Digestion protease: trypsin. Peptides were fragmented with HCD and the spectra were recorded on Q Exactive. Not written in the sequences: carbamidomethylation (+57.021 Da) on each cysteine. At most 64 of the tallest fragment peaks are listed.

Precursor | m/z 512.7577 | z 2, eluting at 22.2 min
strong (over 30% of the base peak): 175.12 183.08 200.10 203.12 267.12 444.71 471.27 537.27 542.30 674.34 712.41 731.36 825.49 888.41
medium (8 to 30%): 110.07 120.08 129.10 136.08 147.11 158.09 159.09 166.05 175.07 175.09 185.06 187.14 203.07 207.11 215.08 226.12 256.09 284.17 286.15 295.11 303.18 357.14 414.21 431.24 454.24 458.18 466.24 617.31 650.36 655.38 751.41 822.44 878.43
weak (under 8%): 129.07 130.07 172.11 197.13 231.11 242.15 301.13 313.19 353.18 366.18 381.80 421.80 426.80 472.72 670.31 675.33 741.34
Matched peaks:
175.12: y1+ +R
466.24: y4+ +GYA
537.27: y5+ +A
650.36: y6+ +L
751.41: y7+ +T
822.44: y8+ +A
203.07: b2+ +DS
185.06: b2-H2O+
256.09: b3-H2O+
357.14: b4-H2O+
175.07: a2+
242.15: int(LAG)
136.08: immonium Y
Putative peptide: DSATLAGYAR 0.98
Elemental formula: C43H69N13O16
Monoisotopic mass: 1023.4985 Da
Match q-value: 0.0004
Precursor neutral mass: 1023.501 Da
Residues the ladder does not order: D1-S2, G7-A9